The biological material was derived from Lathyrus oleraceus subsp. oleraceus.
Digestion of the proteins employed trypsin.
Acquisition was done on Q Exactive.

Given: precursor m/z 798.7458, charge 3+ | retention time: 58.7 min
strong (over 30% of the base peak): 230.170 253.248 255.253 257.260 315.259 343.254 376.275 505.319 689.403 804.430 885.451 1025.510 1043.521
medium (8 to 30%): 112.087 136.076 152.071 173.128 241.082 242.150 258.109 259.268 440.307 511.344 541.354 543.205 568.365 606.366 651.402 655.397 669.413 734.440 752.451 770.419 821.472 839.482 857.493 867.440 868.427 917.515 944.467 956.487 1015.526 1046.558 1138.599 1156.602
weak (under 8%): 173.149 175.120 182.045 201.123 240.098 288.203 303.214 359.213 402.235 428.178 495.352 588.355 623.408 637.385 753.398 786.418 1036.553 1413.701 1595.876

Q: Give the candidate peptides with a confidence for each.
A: [TMT6plex]-LPTNDDASLQEIDM[Oxidation]TEK[TMT6plex]
How sure: very strong

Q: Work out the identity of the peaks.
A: 376.275 -> y1 +K[TMT6plex], 505.319 -> y2 +E, 606.366 -> y3 +T, 753.398 -> y4 +M[Oxidation], 868.427 -> y5 +D, 343.254 -> b1 +[TMT6plex]-L, 440.307 -> b2 +P, 541.354 -> b3 +T, 655.397 -> b4 +N, 770.419 -> b5 +D, 885.451 -> b6 +D, 956.487 -> b7 +A, 1043.521 -> b8 +S, 1156.602 -> b9 +L, 1413.701 -> b11 +QE, 588.355 -> y3-H2O, 689.403 -> y4-CH4SO, 804.430 -> y5-CH4SO, 917.515 -> y6-CH4SO, 1046.558 -> y7-CH4SO, 637.385 -> b4-H2O, 867.440 -> b6-H2O, 1025.510 -> b8-H2O, 1138.599 -> b9-H2O, 315.259 -> a1, 1015.526 -> a8, 173.128 -> internal SL-CO, 201.123 -> internal SL, 240.098 -> internal QE-H2O, 242.150 -> internal LQ, 258.109 -> internal QE, 428.178 -> internal PTND, 543.205 -> internal PTNDD, 230.170 -> intact tag

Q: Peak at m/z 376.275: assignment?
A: At m/z 376.275 the ion is y1, which denotes the last residue (K), charge 1+.

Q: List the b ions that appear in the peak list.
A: b1, b2, b3, b4, b5, b6, b7, b8, b9 and b11.